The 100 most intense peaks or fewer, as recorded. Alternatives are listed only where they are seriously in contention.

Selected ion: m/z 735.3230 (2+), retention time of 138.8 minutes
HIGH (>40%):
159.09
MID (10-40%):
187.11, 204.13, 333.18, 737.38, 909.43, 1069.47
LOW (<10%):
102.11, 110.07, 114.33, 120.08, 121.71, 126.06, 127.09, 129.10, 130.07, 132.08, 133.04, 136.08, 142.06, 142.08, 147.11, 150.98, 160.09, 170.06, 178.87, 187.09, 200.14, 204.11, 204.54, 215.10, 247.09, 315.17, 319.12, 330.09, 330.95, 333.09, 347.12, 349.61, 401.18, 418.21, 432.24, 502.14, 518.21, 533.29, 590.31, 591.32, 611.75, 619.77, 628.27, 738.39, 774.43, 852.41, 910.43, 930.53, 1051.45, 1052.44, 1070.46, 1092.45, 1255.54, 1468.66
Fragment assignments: 120.08 [imm F], 129.10 [y1-H2O], 133.04 [imm C(cam)], 147.11 [y1], 159.09 [imm W], 160.09 [imm W M+1], 187.11 [a2], 204.13 [y2], 215.10 [b2], 315.17 [y3-H2O], 319.12 [int(WC[Carbamidomethyl]-CO)], 333.09 [int(C[Carbamidomethyl]GD)], 333.18 [y3], 347.12 [int(WC[Carbamidomethyl])], 401.18 [b3], 432.24 [y4], 533.29 [y5], 590.31 [y6], 591.32 [y6 M+1], 619.77 [y11-NH3(2+)], 628.27 [y11(2+)], 737.38 [y7], 738.39 [y7 M+1], 852.41 [y8], 909.43 [y9], 910.43 [y9 M+1], 1051.45 [y10-H2O], 1052.44 [y10-NH3], 1069.47 [y10], 1255.54 [y11]
ID: DVWC[Carbamidomethyl]GDFGTVEGK [99%]
Molecular formula: C64H92N16O22S; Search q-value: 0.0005; Precursor neutral mass: 1468.631 Da

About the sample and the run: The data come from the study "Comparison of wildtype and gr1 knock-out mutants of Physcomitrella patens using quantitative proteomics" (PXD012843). Species sampled: Physcomitrium patens. The study asks how loss of the plastid/mitochondrial glutathione reductase GR1 affects the moss proteome and redox balance. Wild-type background (redox sensor line) and gr1 knockout protonema were metabolically labelled with 15N and mixed, under low light or after 1 h of high light, with one label swap per light condition. Experimental condition: material: protonema; treatment: low light; mixed genotypes: wild type background (plastid roGFP2 sensor line) and gr1 knockout. Protease for the digest: trypsin. Fragment spectra were generated by HCD and measured on Q Exactive.